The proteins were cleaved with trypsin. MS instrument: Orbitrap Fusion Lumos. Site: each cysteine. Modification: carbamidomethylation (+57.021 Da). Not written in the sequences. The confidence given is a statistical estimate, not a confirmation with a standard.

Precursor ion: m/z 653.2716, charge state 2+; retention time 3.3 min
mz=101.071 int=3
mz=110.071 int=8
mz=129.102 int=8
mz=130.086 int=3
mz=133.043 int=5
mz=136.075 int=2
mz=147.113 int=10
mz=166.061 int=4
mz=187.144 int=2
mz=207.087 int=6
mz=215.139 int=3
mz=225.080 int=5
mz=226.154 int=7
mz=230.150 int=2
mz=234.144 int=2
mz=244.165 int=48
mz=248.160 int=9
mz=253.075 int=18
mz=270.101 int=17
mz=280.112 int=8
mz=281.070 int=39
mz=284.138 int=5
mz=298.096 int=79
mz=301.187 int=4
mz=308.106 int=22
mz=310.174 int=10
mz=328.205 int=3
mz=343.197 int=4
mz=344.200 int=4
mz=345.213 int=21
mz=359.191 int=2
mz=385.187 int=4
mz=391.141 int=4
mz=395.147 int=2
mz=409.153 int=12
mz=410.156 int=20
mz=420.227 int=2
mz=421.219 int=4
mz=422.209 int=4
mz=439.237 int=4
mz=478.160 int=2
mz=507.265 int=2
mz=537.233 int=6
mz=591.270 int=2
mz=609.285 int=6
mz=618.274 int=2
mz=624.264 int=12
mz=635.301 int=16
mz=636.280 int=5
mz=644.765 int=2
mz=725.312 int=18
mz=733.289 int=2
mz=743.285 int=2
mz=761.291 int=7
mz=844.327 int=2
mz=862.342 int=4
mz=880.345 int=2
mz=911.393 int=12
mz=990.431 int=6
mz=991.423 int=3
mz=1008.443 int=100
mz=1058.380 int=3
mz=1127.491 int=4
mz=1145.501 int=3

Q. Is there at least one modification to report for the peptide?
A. No, there is none to report.

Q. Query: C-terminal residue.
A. K = lysine.

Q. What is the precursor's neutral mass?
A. 1304.529 Da [(m/z − 1.00728) × 2].

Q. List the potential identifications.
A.
1. CHPWTSCETK (prob. 99%)

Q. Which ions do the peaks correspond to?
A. 110.071 = immonium H, 129.102 = y1-H2O, 130.086 = y1-NH3, 133.043 = a1, 147.113 = y1, 230.150 = y2-H2O, 248.160 = y2, 270.101 = a2, 284.138 = int(PW), 298.096 = b2, 359.191 = y3-H2O, 385.187 = int(PWT), 395.147 = b3, 478.160 = int(TSCE), 537.233 = y4, 624.264 = y5, 725.312 = y6, 761.291 = int(PWTSCE), 911.393 = y7, 990.431 = y8-H2O, 991.423 = y8-NH3, 1008.443 = y8, 1058.380 = b8, 1127.491 = y9-H2O, 1145.501 = y9